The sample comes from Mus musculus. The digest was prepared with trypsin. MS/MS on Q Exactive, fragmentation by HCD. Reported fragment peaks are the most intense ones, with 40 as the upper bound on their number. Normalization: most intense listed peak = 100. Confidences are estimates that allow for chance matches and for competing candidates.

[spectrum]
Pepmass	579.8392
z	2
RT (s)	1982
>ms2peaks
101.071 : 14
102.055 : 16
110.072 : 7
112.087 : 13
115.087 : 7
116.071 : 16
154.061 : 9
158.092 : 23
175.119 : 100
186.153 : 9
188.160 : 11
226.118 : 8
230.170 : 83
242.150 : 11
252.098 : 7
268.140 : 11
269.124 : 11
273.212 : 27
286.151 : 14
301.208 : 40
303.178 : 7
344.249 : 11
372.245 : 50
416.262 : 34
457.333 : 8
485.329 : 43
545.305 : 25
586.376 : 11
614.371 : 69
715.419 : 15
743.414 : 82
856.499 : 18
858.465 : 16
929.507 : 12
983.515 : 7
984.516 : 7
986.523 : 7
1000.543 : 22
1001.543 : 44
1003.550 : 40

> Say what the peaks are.
immonium Q: 101.07
immonium E: 102.06
immonium R-17: 112.09
y1-17: 158.09
y1: 175.12
tag ion: 230.17
int LQ: 242.15
a1: 273.21
y2-17: 286.15
b1: 301.21
y2: 303.18
a2: 344.25
b2: 372.25
y3: 416.26
a3: 457.33
b3: 485.33
y4: 545.31
a4: 586.38
b4: 614.37
a5: 715.42
b5: 743.41
b6: 856.50
y7: 858.47

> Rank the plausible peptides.
#1 (tmt)-AALEELQR | near certain, 99%

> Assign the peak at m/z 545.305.
The annotation at m/z 545.305 is y4, which stands for the last 4 residues (ELQR), charge 1+.